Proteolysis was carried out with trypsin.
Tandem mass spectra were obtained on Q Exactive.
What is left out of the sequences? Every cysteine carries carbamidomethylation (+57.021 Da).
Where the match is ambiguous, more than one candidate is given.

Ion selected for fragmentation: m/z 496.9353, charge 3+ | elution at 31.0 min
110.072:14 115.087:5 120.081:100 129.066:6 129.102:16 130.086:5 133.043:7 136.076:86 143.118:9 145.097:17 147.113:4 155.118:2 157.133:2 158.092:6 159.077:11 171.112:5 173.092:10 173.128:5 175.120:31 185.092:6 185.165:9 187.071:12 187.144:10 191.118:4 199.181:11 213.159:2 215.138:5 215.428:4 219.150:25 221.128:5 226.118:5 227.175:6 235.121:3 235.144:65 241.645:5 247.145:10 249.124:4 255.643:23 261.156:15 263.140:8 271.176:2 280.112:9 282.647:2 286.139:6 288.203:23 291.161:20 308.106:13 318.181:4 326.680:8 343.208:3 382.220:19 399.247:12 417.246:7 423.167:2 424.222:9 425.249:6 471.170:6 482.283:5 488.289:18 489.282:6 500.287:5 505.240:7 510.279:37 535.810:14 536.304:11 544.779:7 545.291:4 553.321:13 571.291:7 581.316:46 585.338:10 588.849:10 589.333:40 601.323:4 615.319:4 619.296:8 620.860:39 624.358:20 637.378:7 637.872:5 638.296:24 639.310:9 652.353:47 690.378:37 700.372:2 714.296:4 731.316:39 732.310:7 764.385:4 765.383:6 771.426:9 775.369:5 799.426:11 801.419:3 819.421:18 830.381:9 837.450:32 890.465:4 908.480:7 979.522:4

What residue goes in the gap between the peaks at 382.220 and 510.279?
The peaks are 128.059 apart, matching glutamine (Q) with residue mass 128.059.

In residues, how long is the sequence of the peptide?
Its length is 14 residues.

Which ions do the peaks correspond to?
175.120  y1+
288.203  y2+
417.246  y3+
589.333  y5+
690.378  y6+
837.450  y7+
908.480  y8+
979.522  y9+
382.220  b4+
510.279  b5+
255.643  b5++
581.316  b6+
291.161  b6++
652.353  b7+
326.680  b7++
799.426  b8+
158.092  y1-NH3+
271.176  y2-NH3+
545.291  y10-H2O++
282.647  b6-NH3++
482.283  a5+
553.321  a6+
624.358  a7+
771.426  a8+
145.097  internal TA-CO
173.092  internal TA
221.128  internal FT-CO
226.118  internal GPA
249.124  internal FT
120.081  Imm-F

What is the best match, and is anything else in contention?
RGPAQAAFTTAELR (prob. 99%)